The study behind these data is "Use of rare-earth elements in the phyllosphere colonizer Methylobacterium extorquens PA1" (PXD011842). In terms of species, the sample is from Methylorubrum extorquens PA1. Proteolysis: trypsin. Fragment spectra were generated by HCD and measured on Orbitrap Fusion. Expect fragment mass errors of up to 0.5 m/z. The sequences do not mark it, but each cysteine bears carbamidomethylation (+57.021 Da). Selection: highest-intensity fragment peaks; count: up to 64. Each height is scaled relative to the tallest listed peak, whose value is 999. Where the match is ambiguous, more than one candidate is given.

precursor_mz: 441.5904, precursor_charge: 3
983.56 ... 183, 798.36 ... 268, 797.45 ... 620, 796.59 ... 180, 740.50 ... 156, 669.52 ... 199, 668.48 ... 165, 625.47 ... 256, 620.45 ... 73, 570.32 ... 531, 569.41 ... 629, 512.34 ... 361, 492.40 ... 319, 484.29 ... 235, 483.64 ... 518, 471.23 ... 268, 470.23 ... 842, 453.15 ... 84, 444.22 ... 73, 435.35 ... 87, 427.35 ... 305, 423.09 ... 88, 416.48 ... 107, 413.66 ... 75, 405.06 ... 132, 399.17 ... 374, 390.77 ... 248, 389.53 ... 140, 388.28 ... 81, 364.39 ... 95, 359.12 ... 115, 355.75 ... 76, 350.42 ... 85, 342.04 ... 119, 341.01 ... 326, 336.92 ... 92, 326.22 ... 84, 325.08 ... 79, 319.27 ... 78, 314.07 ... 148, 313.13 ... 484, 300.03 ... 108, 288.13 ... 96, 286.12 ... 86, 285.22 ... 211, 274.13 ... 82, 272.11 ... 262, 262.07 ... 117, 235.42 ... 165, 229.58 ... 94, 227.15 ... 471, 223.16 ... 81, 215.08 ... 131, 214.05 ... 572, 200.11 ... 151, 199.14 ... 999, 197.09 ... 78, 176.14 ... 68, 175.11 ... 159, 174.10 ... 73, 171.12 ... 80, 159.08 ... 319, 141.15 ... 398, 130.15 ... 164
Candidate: LLIWGDILHSR - 99%
PTMs: none; Molecular formula: C62H99N17O15; Precursor mass error: -1.0 ppm; Share of listed intensity explained: 38%; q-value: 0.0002; Neutral mass: 1321.749 Da
Ion assignments: 199.14 [a2], 797.45 [y7], 313.13 [y5^2], 227.15 [b2], 399.17 [y3 or y7^2], 512.34 [y4], 341.01 [b6-18^2], 159.08 [Imm-W], 492.40 [y8^2], 798.36 [y7+i], 625.47 [y5], 983.56 [y8], 175.11 [y1], 740.50 [y6], 262.07 [y2]